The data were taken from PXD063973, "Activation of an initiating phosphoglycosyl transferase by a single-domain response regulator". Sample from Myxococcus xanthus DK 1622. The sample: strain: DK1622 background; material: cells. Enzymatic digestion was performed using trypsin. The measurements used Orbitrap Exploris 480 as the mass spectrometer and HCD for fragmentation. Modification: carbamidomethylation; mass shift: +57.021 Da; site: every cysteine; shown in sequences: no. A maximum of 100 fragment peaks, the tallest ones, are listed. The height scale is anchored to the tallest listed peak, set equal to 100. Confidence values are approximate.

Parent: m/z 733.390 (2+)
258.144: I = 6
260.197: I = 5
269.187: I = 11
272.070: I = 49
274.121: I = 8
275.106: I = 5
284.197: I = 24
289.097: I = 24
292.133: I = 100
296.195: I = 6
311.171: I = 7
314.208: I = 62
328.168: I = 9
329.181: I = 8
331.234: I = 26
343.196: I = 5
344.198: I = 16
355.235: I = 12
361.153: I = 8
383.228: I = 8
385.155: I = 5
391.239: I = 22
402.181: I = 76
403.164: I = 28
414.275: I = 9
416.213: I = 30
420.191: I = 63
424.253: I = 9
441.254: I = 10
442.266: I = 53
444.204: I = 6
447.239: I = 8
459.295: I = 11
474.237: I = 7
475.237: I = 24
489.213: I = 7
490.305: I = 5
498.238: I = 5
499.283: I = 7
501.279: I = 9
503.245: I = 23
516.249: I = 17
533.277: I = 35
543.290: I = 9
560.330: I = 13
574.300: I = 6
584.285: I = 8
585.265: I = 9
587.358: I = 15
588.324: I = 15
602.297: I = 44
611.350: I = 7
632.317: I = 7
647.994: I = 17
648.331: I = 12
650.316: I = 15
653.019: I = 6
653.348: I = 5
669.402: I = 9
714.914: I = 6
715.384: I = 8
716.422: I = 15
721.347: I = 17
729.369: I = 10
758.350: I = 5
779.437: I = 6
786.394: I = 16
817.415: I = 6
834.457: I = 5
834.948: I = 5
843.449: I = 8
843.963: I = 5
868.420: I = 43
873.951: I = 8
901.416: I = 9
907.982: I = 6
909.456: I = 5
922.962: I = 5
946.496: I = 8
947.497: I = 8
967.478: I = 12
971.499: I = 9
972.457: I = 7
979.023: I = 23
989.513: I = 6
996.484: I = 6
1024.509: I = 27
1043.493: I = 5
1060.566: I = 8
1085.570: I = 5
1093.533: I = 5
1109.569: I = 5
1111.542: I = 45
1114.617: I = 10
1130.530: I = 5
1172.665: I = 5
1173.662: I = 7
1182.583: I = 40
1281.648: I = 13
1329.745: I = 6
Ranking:
- LAVASGVFAFSPDGK (confidence 99%)
PTMs: none
Formula: C68H104N16O20
Theoretical neutral mass: 1464.7613 Da
Matched intensity: 28%
Bond coverage: 10 of 14
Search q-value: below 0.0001
Protein match: Adventurous gliding motility protein AglU (aglU, Q1D806)
Protein positions: 291-305
Species: Myxococcus xanthus
Precursor neutral mass: 1464.765 Da
Ion assignments:
442.27 → b5
1111.54 → y11
868.42 → y8
1182.58 → y12
416.21 → y4
1024.51 → y10
475.24 → y9-H2O++
284.20 → b3
503.25 → y5
721.35 → y7
650.32 → y6
1281.65 → y13
355.24 → b4
967.48 → y9
424.25 → b5-H2O
329.18 → int. AVAS
499.28 → b6
632.32 → y13-H2O++
258.14 → int. VAS
1093.53 → y11-H2O